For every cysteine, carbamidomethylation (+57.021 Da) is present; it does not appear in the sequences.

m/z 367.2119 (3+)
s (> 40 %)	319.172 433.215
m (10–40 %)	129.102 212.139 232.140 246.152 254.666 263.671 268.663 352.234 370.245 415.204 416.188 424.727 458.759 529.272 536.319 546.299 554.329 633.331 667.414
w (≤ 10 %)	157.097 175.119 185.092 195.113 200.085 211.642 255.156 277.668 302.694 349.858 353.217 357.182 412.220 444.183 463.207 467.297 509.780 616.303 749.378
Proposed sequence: KLQPSLNSGR
Confidence in the match: 99%
Formula: C46H82N16O15 | Error: -0.6 ppm | Share of listed intensity explained: 76% | Cleavages seen: 7 of 9 | Precursor neutral mass: 1098.614 Da | Order not fixed by the main ion series: K1-Q3
Peak identities:
175.119: y(1)
232.140: y(2)
319.172: y(3)
433.215: y(4)
546.299: y(5)
633.331: y(6)
370.245: b(3)
467.297: b(4)
554.329: b(5)
277.668: b(5) 2+
667.414: b(6)
415.204: y(4)-H2O
416.188: y(4)-NH3
529.272: y(5)-NH3
616.303: y(6)-NH3
357.182: y(7)-NH3 2+
352.234: b(3)-H2O
353.217: b(3)-NH3
536.319: b(5)-H2O
268.663: b(5)-H2O 2+
157.097: PS-CO internal
185.092: PS internal
412.220: PSLN internal

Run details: Sample conditions: run type: standard. Fragmentation type: HCD. No biological sample was used; the peptides were synthesised.